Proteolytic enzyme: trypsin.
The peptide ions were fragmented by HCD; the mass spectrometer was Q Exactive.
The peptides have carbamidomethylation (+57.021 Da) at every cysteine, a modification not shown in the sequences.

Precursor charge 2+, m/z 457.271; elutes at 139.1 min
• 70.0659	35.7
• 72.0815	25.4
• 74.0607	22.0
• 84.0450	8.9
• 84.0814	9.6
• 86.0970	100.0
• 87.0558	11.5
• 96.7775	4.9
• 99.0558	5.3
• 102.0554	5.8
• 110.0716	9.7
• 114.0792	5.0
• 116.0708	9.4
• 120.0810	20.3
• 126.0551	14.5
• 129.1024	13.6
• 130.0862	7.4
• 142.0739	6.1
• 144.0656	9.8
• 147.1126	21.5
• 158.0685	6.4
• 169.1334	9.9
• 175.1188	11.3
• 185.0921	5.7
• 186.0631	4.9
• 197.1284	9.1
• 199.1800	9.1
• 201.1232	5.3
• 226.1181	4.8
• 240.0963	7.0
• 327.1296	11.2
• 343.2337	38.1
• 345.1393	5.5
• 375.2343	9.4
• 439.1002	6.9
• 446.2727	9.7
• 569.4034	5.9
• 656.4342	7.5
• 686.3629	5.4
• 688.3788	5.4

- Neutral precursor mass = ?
  912.527 Da, i.e. (m/z − 1.00728) × 2.

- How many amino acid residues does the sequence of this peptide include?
  It contains 8 residues.

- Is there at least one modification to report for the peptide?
  Yes, the peptide is modified: acetylation on the N-terminus.

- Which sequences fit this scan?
  (ac)-TNSLLPVK
Reliability: secure, 99%
Alternative assignments: none in contention

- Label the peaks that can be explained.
  70.0659: immonium P
72.0815: immonium V
74.0607: immonium T
84.0814: immonium K-NH3
86.0970: immonium L/I
87.0558: immonium N
116.0708: a1
129.1024: y1-H2O
130.0862: y1-NH3
144.0656: b1
147.1126: y1
169.1334: internal-PV-CO
197.1284: internal-PV
201.1232: internal-SL
240.0963: b2-H2O
327.1296: b3-H2O
343.2337: y3
345.1393: b3
569.4034: y5
656.4342: y6